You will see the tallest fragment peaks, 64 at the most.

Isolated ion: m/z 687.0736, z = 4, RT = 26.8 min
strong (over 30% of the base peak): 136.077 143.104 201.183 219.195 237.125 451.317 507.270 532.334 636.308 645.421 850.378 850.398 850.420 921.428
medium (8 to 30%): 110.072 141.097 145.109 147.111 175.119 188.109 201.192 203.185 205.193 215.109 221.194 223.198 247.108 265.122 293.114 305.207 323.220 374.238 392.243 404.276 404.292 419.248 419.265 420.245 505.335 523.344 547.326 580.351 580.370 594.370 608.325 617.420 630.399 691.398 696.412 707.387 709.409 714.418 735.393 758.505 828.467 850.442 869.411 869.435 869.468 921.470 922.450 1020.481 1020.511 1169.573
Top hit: (itraq8)-SDEVDAVYTYESNVC(cam)EEK(itraq8) [0.99]
PTMs: an iTRAQ 8-plex tag on the N-terminus, carbamidomethylation on C15 and an iTRAQ 8-plex tag on K18
Calculated monoisotopic mass: 2744.2948 Da
Precursor mass error: -10.7 ppm
Bond coverage: 11 of 17
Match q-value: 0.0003
Protein match: MD-2-related lipid-recognition domain-containing protein (Ahy_B07g088299, A0A444YE32)
Position in protein: 86-103
Organism: Arachis hypogaea
Order taken from the database: A6-V7, Y8-E11, S12-V14
Matched peaks:
136.08  Y immonium
636.31  b3
451.32  y1
850.42  b5
507.27  b2
1020.51  b7
580.37  y2
869.44  y4
709.41  y3
735.39  b4
691.40  y3-H2O
608.33  a3
392.24  b1
707.39  a4
1169.57  y7

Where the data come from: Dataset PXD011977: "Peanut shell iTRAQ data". The material is from Arachis hypogaea. Sample details: run type: fraction series; material: shell; extract: high-pH reversed-phase peptide fraction; itraq channels: mixed treatment conditions. Digestion of the proteins employed trypsin. The instrument used was TripleTOF 5600.